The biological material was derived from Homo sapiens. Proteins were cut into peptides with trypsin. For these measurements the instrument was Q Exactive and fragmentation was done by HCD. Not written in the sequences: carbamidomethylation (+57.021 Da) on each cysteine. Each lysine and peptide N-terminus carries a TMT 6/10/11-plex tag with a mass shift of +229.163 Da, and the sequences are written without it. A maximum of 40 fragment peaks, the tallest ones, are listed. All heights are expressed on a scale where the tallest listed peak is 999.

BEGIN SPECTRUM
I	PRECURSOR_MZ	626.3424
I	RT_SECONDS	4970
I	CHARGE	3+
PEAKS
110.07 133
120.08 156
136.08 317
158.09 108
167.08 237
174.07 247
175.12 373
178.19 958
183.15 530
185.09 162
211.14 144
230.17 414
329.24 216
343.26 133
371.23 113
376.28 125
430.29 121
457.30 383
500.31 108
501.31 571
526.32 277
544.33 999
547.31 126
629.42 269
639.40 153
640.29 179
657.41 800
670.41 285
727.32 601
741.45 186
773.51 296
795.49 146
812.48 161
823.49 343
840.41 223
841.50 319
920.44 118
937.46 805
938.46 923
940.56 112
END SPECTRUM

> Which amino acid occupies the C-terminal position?
Residue: arginine (R).

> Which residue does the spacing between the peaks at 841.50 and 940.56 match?
Subtraction gives 99.06, which matches the residue mass of valine (V) (99.07).

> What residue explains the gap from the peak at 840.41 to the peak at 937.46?
The two peaks differ by 97.05; this matches proline (P), residue mass 97.05.

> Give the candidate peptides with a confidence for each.
1) VQSLPSVPLSCAAYR: confident, 99%

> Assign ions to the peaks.
* 136.08 = immonium Y
* 158.09 = y1-NH3+
* 167.08 = internal PS-H2O
* 175.12 = y1+
* 183.15 = internal LP-CO
* 185.09 = internal PS
* 211.14 = internal LP
* 230.17 = intact tag
* 329.24 = b1+
* 457.30 = b2+
* 526.32 = b3-H2O+
* 544.33 = b3+
* 629.42 = a4+
* 639.40 = b4-H2O+
* 640.29 = y5+
* 657.41 = b4+
* 727.32 = y6+
* 823.49 = b6-H2O+
* 840.41 = y7+
* 841.50 = b6+
* 937.46 = y8+
* 938.46 = y8+ iso1
* 940.56 = b7+

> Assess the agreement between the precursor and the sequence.
m/z (calc) = 626.3433; error = -1.4 ppm.

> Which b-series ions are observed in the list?
b1, b2, b3, b4, b6 and b7.